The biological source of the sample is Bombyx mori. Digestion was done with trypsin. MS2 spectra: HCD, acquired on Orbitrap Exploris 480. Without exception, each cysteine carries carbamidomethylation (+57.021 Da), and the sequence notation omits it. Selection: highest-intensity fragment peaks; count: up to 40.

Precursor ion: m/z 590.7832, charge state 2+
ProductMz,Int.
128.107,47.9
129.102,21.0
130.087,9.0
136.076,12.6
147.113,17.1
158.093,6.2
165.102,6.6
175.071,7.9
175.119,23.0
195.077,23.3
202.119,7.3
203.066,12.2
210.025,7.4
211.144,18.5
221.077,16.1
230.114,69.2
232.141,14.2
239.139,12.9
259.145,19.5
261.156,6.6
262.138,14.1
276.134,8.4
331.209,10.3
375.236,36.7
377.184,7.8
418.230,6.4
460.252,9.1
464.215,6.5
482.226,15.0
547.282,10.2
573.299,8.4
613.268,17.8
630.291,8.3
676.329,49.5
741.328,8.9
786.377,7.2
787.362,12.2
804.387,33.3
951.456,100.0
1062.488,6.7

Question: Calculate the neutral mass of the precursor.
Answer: Multiplying (m/z − 1.00728) by 2 gives a neutral mass of 1179.552 Da.

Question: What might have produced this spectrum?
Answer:
- TQFQSEEVGR | 0.99

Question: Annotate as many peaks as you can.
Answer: 158.093 [y1-17], 175.119 [y1], 202.119 [a2], 230.114 [b2], 232.141 [y2], 276.134 [internal QF], 331.209 [y3], 377.184 [b3], 460.252 [y4], 676.329 [y6], 786.377 [y7-18], 787.362 [y7-17], 804.387 [y7], 951.456 [y8], 1062.488 [y9-17]

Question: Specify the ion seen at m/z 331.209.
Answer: m/z 331.209, ion y3, the last 3 residues (VGR), charge 1+.

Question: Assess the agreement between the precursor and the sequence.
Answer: The theoretical m/z is 590.7833, which gives an error of -0.1 ppm.

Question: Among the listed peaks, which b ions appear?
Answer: b2 and b3.

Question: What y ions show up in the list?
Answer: y1, y2, y3, y4, y6, y7 and y8.